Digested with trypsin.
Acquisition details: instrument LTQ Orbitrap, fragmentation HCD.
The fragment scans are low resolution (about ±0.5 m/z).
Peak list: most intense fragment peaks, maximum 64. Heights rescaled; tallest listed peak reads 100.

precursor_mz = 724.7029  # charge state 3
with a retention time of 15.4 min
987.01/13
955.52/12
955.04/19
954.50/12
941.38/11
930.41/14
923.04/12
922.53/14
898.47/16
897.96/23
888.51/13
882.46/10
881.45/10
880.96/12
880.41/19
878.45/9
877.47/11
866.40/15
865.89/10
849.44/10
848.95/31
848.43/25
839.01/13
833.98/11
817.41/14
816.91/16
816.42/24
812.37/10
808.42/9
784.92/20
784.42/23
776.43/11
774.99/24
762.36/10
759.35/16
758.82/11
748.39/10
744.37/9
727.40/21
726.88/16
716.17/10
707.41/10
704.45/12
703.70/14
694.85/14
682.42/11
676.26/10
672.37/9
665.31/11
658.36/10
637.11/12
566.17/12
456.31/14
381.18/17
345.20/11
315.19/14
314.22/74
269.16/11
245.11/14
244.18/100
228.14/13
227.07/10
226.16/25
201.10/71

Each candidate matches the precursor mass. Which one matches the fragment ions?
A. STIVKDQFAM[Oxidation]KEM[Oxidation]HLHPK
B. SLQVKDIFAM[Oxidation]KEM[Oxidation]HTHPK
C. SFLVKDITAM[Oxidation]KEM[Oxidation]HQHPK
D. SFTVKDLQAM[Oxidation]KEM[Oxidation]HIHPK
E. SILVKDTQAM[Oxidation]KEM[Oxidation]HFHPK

E: SILVKDTQAM[Oxidation]KEM[Oxidation]HFHPK.

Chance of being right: 0.99
Identified fragments:
244.18	y2+
381.18	y3+
665.31	y5+
812.37	y6+
941.38	y7+
758.82	y12++
816.42	y13++
880.41	y14++
201.10	b2+
314.22	b3+
226.16	y2-H2O+